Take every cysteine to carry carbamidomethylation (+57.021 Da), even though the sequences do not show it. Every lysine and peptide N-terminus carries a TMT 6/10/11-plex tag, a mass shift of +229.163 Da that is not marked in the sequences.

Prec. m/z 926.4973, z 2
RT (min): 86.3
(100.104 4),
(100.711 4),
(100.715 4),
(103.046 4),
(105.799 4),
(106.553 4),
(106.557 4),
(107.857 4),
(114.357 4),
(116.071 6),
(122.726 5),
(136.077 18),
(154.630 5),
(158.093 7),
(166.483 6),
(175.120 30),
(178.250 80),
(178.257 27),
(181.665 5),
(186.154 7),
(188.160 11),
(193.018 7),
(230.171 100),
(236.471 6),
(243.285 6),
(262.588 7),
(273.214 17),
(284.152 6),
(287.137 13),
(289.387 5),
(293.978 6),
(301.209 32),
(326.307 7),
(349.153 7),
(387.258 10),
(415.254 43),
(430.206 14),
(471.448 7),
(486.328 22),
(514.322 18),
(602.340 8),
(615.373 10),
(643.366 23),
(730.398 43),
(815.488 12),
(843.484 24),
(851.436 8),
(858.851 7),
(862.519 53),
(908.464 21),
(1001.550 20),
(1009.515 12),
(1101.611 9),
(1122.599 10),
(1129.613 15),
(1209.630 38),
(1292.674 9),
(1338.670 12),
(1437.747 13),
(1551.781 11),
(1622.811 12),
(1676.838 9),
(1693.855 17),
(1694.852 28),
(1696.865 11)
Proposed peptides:
#1 ANVESITGQYLNGTR, secure
Calculated mass: 1850.9689 Da
Error: +6.0 ppm
Intensity explained: 61%
Bond coverage: 11 of 14
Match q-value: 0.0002
Organism: Desulfitobacterium hafniense
Observed mass: 1850.980 Da
Peak labels: 175.12 (y1); 851.44 (y7); 908.46 (y8); 1009.52 (y9); 1122.60 (y10); 1209.63 (y11); 1338.67 (y12); 1437.75 (y13); 1551.78 (y14); 301.21 (b1); 415.25 (b2); 514.32 (b3); 643.37 (b4); 730.40 (b5); 843.48 (b6); 1001.55 (b8); 1129.61 (b9); 1292.67 (b10); 158.09 (y1-NH3); 430.21 (y4-NH3); 273.21 (a1); 387.26 (a2); 486.33 (a3); 615.37 (a4); 815.49 (a6); 1101.61 (a9); 287.14 (TGQ internal); 349.15 (GQY internal); 136.08 (imm(Y)); 230.17 (tag ion)

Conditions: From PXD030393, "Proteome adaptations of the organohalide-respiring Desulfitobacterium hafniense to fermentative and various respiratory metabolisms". Origin (species): Desulfitobacterium hafniense DCB-2. The sample: strain: DCB-2; material: cells; extract: OFF-Gel peptide fraction; fraction: 07. Proteolytic enzyme: trypsin. Instrument = Orbitrap Fusion Lumos; fragmentation = HCD.